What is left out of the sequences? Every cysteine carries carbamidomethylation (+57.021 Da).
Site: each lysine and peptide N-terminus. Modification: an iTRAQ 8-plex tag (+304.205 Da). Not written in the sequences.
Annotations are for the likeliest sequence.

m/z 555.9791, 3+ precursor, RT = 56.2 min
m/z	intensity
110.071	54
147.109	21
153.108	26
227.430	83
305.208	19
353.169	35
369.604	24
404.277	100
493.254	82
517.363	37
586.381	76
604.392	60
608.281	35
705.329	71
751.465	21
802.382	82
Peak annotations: 404.28 [b1+], 493.25 [y4+], 802.38 [y7+], 586.38 [b3-H2O+], 705.33 [y6+], 604.39 [b3+], 517.36 [b2+], 353.17 [y6++], 608.28 [y5+], 751.47 [b4+]
Best match: VLSFIPPDGNFR
Confidence: almost certain, 99%
Error: -2.3 ppm | Cleavages seen: 8 of 11 | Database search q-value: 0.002 | Residues whose order the peaks leave open: G9-R12

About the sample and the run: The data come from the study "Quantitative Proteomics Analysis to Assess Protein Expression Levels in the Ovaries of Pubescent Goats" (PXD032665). Organism: Capra hircus. Sample conditions: strain: Anhui white goat; material: ovary; itraq mix: prepubertal and pubertal ovaries. The peptides come from proteins digested with trypsin. MS used: Q Exactive HF.